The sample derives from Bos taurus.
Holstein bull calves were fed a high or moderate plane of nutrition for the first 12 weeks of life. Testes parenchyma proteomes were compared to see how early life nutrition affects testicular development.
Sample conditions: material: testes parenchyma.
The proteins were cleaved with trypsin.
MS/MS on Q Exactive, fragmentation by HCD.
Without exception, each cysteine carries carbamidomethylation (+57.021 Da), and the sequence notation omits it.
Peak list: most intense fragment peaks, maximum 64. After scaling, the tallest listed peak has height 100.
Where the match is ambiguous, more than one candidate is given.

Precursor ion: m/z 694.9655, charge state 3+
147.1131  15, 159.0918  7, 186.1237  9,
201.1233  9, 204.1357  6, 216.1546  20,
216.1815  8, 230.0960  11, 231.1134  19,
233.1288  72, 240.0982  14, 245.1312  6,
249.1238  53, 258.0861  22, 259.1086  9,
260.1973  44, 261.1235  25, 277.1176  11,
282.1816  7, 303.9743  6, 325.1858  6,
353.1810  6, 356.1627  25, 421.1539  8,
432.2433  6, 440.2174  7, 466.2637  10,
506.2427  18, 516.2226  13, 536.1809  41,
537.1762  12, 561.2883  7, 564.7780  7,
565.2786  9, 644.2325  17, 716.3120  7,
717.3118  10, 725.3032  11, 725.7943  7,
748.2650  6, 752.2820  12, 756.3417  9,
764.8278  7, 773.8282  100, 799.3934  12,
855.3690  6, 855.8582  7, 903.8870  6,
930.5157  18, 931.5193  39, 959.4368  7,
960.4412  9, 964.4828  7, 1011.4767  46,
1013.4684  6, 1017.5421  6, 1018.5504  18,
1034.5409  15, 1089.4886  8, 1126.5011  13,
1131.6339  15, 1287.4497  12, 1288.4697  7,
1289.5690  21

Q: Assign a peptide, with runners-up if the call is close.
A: EFPYPCYDPDTHEGDLK (99%)

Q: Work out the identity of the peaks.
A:
m/z 147.1131: y1
m/z 260.1973: y2
m/z 432.2433: y4
m/z 561.2883: y5
m/z 799.3934: y7
m/z 1011.4767: y9
m/z 506.2427: y9++
m/z 1126.5011: y10
m/z 1289.5690: y11
m/z 725.3032: y12++
m/z 773.8282: y13++
m/z 855.3690: y14++
m/z 903.8870: y15++
m/z 277.1176: b2
m/z 764.8278: y13-H2O++
m/z 259.1086: b2-H2O
m/z 356.1627: b3-H2O
m/z 249.1238: a2
m/z 233.1288: internal PY-CO
m/z 245.1312: internal FP
m/z 261.1235: internal PY
m/z 421.1539: internal YPC
m/z 536.1809: internal PCYD
m/z 748.2650: internal PCYDPD

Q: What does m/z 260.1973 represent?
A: The ion observed at m/z 260.1973 is y2. It represents the last 2 residues (LK), charge 1+.

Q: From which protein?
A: Granzyme A (B6DXC9), residues 56 to 72; the same sequence is also encoded elsewhere (other genes: 1).

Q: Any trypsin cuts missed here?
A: No.

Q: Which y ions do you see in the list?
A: y1, y2, y4, y5, y7, y9, y10, y11, y12, y13, y14 and y15.